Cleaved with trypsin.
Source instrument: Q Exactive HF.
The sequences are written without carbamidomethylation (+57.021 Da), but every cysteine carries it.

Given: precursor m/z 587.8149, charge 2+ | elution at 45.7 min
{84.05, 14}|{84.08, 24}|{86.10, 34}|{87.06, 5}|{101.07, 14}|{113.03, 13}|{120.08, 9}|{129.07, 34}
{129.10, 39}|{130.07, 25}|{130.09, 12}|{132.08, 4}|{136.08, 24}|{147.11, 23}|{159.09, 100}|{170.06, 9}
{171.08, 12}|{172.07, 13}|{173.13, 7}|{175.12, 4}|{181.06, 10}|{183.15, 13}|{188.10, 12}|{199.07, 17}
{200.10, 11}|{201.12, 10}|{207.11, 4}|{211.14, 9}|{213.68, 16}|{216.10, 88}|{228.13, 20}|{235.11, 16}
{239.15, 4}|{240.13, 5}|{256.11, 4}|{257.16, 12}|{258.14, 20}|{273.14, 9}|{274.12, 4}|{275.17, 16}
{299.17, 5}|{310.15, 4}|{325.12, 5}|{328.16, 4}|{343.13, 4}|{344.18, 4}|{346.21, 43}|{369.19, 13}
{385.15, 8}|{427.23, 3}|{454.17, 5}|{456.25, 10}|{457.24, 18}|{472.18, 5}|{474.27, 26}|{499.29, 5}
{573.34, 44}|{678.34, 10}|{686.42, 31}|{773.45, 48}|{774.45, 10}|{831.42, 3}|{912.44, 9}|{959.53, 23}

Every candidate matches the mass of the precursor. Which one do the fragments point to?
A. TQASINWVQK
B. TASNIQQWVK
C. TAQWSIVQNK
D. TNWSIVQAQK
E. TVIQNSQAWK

Best fit: D
Count of matched b and y ions: 2 for A, 1 for B, 1 for C, 9 for D and 2 for E.

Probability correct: 99%
Identified fragments:
ion	m/z
imm. W	159.09
b2	216.10
y7	773.45
y5	573.34
y3	346.21
y1-H2O	129.10
imm. L/I	86.10
y6	686.42
y4	474.27
imm. K-NH3	84.08
y8	959.53
y1	147.11
internal VQ	228.13
y2-NH3	258.14
y4-NH3	457.24
b2-NH3	199.07
y2	275.17
imm. Q-NH3	84.05
imm. Q	101.07
y1-NH3	130.09
a2	188.10
y2-H2O	257.16
internal QA	200.10
y4-H2O	456.25
internal SI	201.12
b3-NH3	385.15
internal SI-CO	173.13
internal VQA	299.17
imm. N	87.06
b4-NH3	472.18
internal WS-H2O	256.11
internal WS	274.12
internal QAQ	328.16
internal VQAQ	427.23